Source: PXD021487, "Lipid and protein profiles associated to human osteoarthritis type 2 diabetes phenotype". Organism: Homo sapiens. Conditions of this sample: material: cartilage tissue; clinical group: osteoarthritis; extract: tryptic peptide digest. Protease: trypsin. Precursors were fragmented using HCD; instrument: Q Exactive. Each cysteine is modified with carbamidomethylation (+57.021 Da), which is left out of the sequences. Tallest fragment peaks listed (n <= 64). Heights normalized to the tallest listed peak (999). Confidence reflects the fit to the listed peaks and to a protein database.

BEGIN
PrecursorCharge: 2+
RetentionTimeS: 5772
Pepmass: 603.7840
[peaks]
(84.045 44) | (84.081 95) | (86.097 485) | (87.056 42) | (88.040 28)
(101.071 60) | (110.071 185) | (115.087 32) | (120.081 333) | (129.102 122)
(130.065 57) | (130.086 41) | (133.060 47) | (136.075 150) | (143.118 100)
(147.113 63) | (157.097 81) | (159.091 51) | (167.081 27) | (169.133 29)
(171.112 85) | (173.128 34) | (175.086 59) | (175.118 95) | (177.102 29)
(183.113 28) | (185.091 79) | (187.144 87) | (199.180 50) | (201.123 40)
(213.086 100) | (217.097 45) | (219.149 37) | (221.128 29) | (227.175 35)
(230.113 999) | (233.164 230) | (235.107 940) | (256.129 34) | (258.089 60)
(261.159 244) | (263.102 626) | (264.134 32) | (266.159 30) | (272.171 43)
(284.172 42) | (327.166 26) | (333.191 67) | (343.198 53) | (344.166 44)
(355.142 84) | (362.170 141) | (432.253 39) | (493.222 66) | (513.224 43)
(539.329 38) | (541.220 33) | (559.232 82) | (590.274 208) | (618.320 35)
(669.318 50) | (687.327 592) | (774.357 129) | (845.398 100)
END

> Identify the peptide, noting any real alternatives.
  DFVASPPCWK: 0.99

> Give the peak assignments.
  84.081 imm(K-NH3)
  88.040 a1
  120.081 imm(F)
  129.102 y1-H2O
  130.086 y1-NH3
  143.118 int VA-CO
  147.113 y1
  157.097 int SP-CO
  159.091 imm(W)
  167.081 int SP-H2O
  171.112 int VA
  185.091 int SP
  235.107 a2
  256.129 int ASP
  258.089 int PC
  263.102 b2
  333.191 y2
  344.166 y5^2
  355.142 int PPC
  362.170 b3
  493.222 y3
  541.220 int PPCW
  590.274 y4
  687.327 y5
  774.357 y6
  845.398 y7